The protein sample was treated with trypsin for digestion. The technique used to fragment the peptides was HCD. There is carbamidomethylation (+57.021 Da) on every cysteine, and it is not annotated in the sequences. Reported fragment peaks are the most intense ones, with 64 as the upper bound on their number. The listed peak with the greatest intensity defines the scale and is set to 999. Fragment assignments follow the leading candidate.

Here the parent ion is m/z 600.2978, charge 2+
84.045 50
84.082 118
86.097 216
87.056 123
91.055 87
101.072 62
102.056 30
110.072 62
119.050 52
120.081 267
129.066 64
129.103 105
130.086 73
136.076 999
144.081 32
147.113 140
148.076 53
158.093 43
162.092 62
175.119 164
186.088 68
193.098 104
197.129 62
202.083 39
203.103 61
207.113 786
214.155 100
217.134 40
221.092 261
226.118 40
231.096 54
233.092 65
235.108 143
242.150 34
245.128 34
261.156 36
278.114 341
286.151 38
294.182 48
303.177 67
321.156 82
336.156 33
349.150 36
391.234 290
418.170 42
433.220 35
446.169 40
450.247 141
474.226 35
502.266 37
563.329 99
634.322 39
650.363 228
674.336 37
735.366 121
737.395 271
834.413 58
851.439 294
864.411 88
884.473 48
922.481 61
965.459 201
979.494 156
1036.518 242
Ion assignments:
175.12: y1
303.18: y2
450.25: y3
563.33: y4
650.36: y5
737.40: y6
851.44: y7
922.48: y8
979.49: y9
1036.52: y10
221.09: b2
278.11: b3
349.15: b4
158.09: y1-NH3
286.15: y2-NH3
433.22: y3-NH3
834.41: y7-NH3
446.17: b5-NH3
193.10: a2
321.16: a4
129.07: internal GA
186.09: internal AN
202.08: internal NS
84.05: imm(Q-NH3)
86.10: imm(L/I)
87.06: imm(N)
101.07: imm(Q)
120.08: imm(F)
136.08: imm(Y)
Candidate: YGGANSSLFQR, confident, 99%
PTMs: none | Theoretical neutral mass: 1198.5731 Da | Bonds covered: 10 of 10 | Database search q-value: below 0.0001 | Neutral mass: 1198.581 Da | Residues the ladder does not order: none
Another precursor seems to contribute: SFTETNEPFK [z=2] - y1 147.11, b2 235.11, y2 294.18, b3 336.16, y3 391.23, y5 634.32, y6 735.37, y7 864.41, y8 965.46